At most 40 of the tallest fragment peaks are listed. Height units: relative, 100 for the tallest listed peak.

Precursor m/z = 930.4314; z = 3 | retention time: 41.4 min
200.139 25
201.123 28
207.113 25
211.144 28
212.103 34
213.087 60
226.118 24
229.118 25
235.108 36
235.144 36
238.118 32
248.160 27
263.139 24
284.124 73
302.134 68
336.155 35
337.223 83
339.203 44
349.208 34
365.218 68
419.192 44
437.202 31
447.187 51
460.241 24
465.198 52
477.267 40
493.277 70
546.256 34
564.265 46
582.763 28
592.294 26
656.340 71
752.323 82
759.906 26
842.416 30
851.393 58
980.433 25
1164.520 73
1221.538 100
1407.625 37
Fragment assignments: 248.160 is y_2, 349.208 is y_3, 477.267 is y_4, 592.294 is y_5, 752.323 is y_6, 851.393 is y_7, 980.433 is y_8, 1164.520 is y_10, 582.763 is y_10²⁺, 1221.538 is y_11, 1407.625 is y_12, 302.134 is b_3, 465.198 is b_4, 564.265 is b_5, 460.241 is y_4-NH3, 213.087 is b_2-H2O, 284.124 is b_3-H2O, 447.187 is b_4-H2O, 546.256 is b_5-H2O, 437.202 is a_4, 201.123 is int. EV-CO, 207.113 is int. AY-CO, 211.144 is int. PI, 229.118 is int. EV, 235.108 is int. AY, 235.144 is int. YV-CO, 263.139 is int. YV, 336.155 is int. TAY, 339.203 is int. PIQ, 365.218 is int. PGPI, 493.277 is int. PGPIQ, 656.340 is int. PGPIQY
Best hit: ETAYVYPGPIQYWGPSEVC[Carbamidomethyl]DQTTK
Probability correct: 0.99
Modified residues: carbamidomethylation on C19
Formula: C126H181N29O41S
Backbone bonds with an ion: 13 of 23
Measured neutral mass: 2788.272 Da

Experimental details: Proteins were digested with trypsin. Peptides were fragmented with HCD and the spectra were recorded on Q Exactive.